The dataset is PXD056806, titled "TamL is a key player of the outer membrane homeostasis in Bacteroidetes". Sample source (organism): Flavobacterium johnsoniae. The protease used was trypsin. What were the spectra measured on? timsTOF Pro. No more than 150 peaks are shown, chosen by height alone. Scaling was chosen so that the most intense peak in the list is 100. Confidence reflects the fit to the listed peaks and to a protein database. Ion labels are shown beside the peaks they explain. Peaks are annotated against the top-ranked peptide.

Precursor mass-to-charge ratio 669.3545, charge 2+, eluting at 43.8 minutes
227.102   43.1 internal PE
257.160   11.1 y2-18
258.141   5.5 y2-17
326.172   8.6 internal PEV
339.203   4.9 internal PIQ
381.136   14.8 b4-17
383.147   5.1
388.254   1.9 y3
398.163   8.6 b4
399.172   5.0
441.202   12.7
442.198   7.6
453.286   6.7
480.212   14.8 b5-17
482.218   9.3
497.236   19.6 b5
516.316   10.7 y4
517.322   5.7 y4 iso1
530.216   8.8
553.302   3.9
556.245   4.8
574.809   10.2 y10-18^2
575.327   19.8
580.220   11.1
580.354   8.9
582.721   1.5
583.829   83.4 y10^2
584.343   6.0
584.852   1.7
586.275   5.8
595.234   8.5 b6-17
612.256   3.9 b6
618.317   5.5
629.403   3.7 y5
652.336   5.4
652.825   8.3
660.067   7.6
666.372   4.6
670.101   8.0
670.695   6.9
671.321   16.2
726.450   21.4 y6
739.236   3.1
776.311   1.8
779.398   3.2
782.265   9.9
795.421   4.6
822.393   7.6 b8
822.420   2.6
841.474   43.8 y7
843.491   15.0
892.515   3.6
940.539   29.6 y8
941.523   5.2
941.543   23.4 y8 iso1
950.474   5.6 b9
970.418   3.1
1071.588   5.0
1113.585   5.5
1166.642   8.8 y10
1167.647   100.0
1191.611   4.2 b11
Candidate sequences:
- GNPEVDPIQIQK [firm, 99%]
Modifications: none | Formula: C58H96N16O20 | Monoisotopic mass: 1336.6987 Da | Explained intensity: 54% | Cleavage: one end was not made by the enzyme | Order taken from the database: G1-N2, P3-E4, I10-Q11